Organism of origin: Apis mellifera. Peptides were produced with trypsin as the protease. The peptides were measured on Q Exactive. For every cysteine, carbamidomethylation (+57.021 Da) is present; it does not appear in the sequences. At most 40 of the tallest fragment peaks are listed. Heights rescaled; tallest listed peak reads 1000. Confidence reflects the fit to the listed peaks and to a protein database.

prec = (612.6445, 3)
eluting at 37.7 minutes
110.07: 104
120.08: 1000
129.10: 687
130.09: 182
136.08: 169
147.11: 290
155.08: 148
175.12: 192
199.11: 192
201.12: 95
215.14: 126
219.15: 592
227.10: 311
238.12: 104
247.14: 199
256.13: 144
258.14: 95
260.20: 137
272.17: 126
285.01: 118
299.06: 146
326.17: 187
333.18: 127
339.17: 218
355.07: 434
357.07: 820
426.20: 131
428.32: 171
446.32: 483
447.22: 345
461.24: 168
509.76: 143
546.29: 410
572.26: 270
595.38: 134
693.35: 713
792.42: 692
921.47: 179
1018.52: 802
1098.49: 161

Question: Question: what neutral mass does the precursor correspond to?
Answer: 1834.912 Da, i.e. (m/z − 1.00728) × 3.

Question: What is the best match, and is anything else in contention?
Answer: FVPGTTSQPEVFVNGEK - 99%

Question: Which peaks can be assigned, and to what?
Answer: 120.08 immonium F, 1018.52 y9, 693.35 y6, 792.42 y7, 129.10 y1-H2O, 219.15 a2, 546.29 y5, 447.22 y4, 227.10 int(PE), 147.11 y1, 572.26 int(PGTTSQ), 247.14 b2, 199.11 int(PE-CO), 326.17 int(PEV), 130.09 y1-NH3, 921.47 y8, 461.24 y8^2+, 155.08 int(PG), 256.13 int(PGT), 509.76 y9^2+, 333.18 y3, 238.12 int(PGT-H2O), 258.14 y2-H2O

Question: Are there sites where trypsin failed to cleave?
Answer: There are none.

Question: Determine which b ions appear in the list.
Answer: b2.

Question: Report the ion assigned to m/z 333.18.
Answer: Ion: y3. m/z: 333.18. Corresponds to the last 3 residues (GEK), charge 1+.

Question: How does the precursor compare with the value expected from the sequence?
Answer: Referenced to the computed m/z of 612.6440, the error is +0.8 ppm.